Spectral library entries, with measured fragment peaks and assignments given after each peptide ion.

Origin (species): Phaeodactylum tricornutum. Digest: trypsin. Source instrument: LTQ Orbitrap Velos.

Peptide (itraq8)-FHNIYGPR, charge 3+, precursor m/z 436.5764
<peaks>
  110.071 Th, 999 "H immonium"
  112.087 Th, 30 "R-17 immonium"
  136.076 Th, 77 "Y immonium"
  141.094 Th, 44
  143.101 Th, 33
  145.108 Th, 47
  147.108 Th, 41
  153.108 Th, 164
  157.097 Th, 173
  158.081 Th, 203
  159.104 Th, 113
  160.088 Th, 134
  161.111 Th, 170
  162.094 Th, 188
  163.098 Th, 232
  163.109 Th, 95
  165.118 Th, 30
  175.119 Th, 192 "y1"
  188.146 Th, 45
  200.139 Th, 66 "int NI-28"
  201.184 Th, 62
  203.183 Th, 28
  219.195 Th, 52
  221.194 Th, 31
  228.135 Th, 28 "int NI"
  252.110 Th, 51 "int HN"
  255.145 Th, 107 "y2-17"
  272.172 Th, 40 "y2"
  281.175 Th, 83
  295.172 Th, 283 "b2(2+)"
  305.209 Th, 193
  312.167 Th, 117 "y3-17"
  322.236 Th, 35
  329.193 Th, 206 "y3"
  338.197 Th, 39
  352.194 Th, 456 "b3(2+)"
  372.243 Th, 66
  386.224 Th, 71
  388.248 Th, 32
  394.737 Th, 42
  399.175 Th, 39
  401.193 Th, 57
  406.259 Th, 35
  418.294 Th, 70
  419.289 Th, 38
  420.208 Th, 43 "y7-17(2+)"
  424.283 Th, 187 "a1"
  428.725 Th, 47 "y7(2+)"
  430.898 Th, 38 "prec-17(3+)"
  433.270 Th, 43
  451.316 Th, 90
  452.278 Th, 784 "b1"
  467.757 Th, 28
  475.230 Th, 81 "y4-17"
  492.257 Th, 463 "y4"
  561.343 Th, 43 "a2"
  589.336 Th, 100 "b2"
  605.341 Th, 214 "y5"
  615.324 Th, 53
  702.357 Th, 83 "y6-17"
  703.373 Th, 45
  719.383 Th, 368 "y6"
  730.353 Th, 65
  856.438 Th, 30 "y7"
</peaks>
Confidence in the match: 0.99

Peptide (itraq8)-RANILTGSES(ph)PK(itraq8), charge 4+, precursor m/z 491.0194
<peaks>
  102.054 Th, 54 "E immonium"
  110.071 Th, 45
  139.087 Th, 67
  141.093 Th, 47
  147.109 Th, 56
  153.108 Th, 70
  157.095 Th, 36
  167.082 Th, 44
  175.118 Th, 62
  201.183 Th, 81
  203.183 Th, 33
  205.190 Th, 38
  219.193 Th, 101
  221.193 Th, 43
  250.117 Th, 137
  274.687 Th, 264 "y2(2+)"
  280.684 Th, 66
  305.208 Th, 110 "tag ion"
  309.197 Th, 117 "y3-98(2+)"
  323.194 Th, 49
  364.713 Th, 119
  366.240 Th, 109
  373.717 Th, 54 "y4-98(2+)"
  380.239 Th, 154 "b4(2+)"
  388.283 Th, 40
  436.781 Th, 204 "b5(2+)"
  450.256 Th, 105
  450.521 Th, 50
  451.313 Th, 707 "y1"
  454.520 Th, 43
  454.772 Th, 68
  455.023 Th, 124
  455.273 Th, 89
  456.260 Th, 298
  457.521 Th, 148
  457.601 Th, 492
  457.770 Th, 210
  458.611 Th, 42
  458.928 Th, 107
  462.022 Th, 308
  462.269 Th, 867
  466.525 Th, 810 "prec-98(4+)"
  466.775 Th, 999 "prec-98(4+) 13C"
  487.303 Th, 162 "b6(2+)"
  493.796 Th, 42
  506.810 Th, 105 "b7-18(2+)"
  515.815 Th, 346 "b7(2+)"
  520.292 Th, 47
  520.629 Th, 49
  525.303 Th, 34
  545.336 Th, 90
  548.369 Th, 108 "y2"
  550.328 Th, 128 "b8-18(2+)"
  559.332 Th, 312 "b8(2+)"
  573.834 Th, 36
  574.659 Th, 34
  600.851 Th, 40
  623.852 Th, 65 "b9(2+)"
  658.362 Th, 181 "b10-98(2+)"
  728.394 Th, 30
  759.465 Th, 48 "b4"
  862.050 Th, 30
  1149.143 Th, 30
  1270.595 Th, 37
</peaks>
Confidence in the match: 0.99

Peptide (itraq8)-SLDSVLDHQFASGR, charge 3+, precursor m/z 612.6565
<peaks>
  110.071 Th, 999 "H immonium"
  147.109 Th, 44
  158.092 Th, 144 "y1-17"
  159.103 Th, 76
  159.113 Th, 47
  173.128 Th, 65
  175.119 Th, 183 "y1"
  201.183 Th, 82
  219.194 Th, 51
  225.097 Th, 109 "int DH-28"
  229.120 Th, 48
  253.091 Th, 120 "int DH"
  266.124 Th, 142 "int HQ"
  310.676 Th, 45
  319.171 Th, 201 "y3"
  363.136 Th, 40
  366.166 Th, 52
  374.231 Th, 89
  381.148 Th, 48 "int DHQ"
  384.183 Th, 112
  385.168 Th, 41
  390.208 Th, 363 "y4"
  391.206 Th, 53
  392.240 Th, 228 "b1"
  395.227 Th, 50
  401.699 Th, 410 "y7(2+)"
  435.248 Th, 44
  459.216 Th, 95 "y8(2+)"
  505.328 Th, 110 "b2"
  506.742 Th, 47 "y9-18(2+)"
  515.753 Th, 160 "y9(2+)"
  537.276 Th, 876 "y5"
  572.323 Th, 49
  572.794 Th, 44
  586.317 Th, 137 "b8(2+)"
  594.825 Th, 161
  606.647 Th, 99 "prec-18(3+)"
  606.984 Th, 150 "prec-17(3+)"
  608.807 Th, 58 "y11(2+)"
  609.315 Th, 66
  620.349 Th, 625 "b3"
  647.321 Th, 78 "y6-18"
  648.303 Th, 188 "y6-17"
  650.341 Th, 129 "b9(2+)"
  665.335 Th, 845 "y6"
  679.387 Th, 69 "a4"
  689.370 Th, 320 "b4-18"
  690.383 Th, 71
  707.383 Th, 672 "b4"
  766.365 Th, 67
  778.457 Th, 165 "a5"
  785.368 Th, 52 "y7-17"
  788.441 Th, 129 "b5-18"
  789.431 Th, 65
  802.392 Th, 611 "y7"
  806.448 Th, 407 "b5"
  917.419 Th, 525 "y8"
  919.531 Th, 93 "b6"
  1013.473 Th, 55 "y9-17"
  1016.480 Th, 40
  1030.509 Th, 305 "y9"
  1034.562 Th, 551 "b7"
  1119.164 Th, 40
  1531.713 Th, 69
</peaks>
Confidence in the match: 0.99

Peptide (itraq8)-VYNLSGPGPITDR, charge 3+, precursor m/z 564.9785
<peaks>
  127.086 Th, 172 "int GP-28"
  136.075 Th, 374 "Y immonium"
  136.405 Th, 38
  141.092 Th, 35
  141.103 Th, 39
  145.104 Th, 37
  153.108 Th, 47
  155.081 Th, 155 "int GP"
  159.495 Th, 35
  175.118 Th, 408 "y1"
  183.147 Th, 74
  183.853 Th, 35
  212.101 Th, 54 "int GPG"
  239.600 Th, 35
  240.737 Th, 34
  278.111 Th, 177 "int YN"
  301.168 Th, 230 "y5(2+)"
  305.209 Th, 99 "tag ion"
  310.096 Th, 38
  331.563 Th, 41
  376.281 Th, 47 "a1"
  378.205 Th, 186 "y7(2+)"
  391.191 Th, 196 "y3"
  397.702 Th, 76
  404.276 Th, 875 "b1"
  405.286 Th, 60
  417.594 Th, 38
  441.217 Th, 44
  463.220 Th, 41
  504.276 Th, 90 "y4"
  531.031 Th, 35
  532.423 Th, 42
  539.342 Th, 63 "a2"
  541.995 Th, 39
  567.340 Th, 413 "b2"
  584.316 Th, 45
  595.647 Th, 36
  601.327 Th, 362 "y5"
  658.348 Th, 550 "y6"
  681.380 Th, 999 "b3"
  755.400 Th, 572 "y7"
  766.477 Th, 63 "a4"
  794.476 Th, 120 "b4"
  812.421 Th, 480 "y8"
  831.755 Th, 43
  863.460 Th, 51
  881.505 Th, 53 "b5"
  882.453 Th, 49
  899.454 Th, 531 "y9"
  914.495 Th, 39
  938.515 Th, 56 "b6"
  948.901 Th, 42
  1029.911 Th, 45
  1124.007 Th, 40
  1169.962 Th, 39
  1318.736 Th, 44
  1653.353 Th, 39
</peaks>
Confidence in the match: 0.99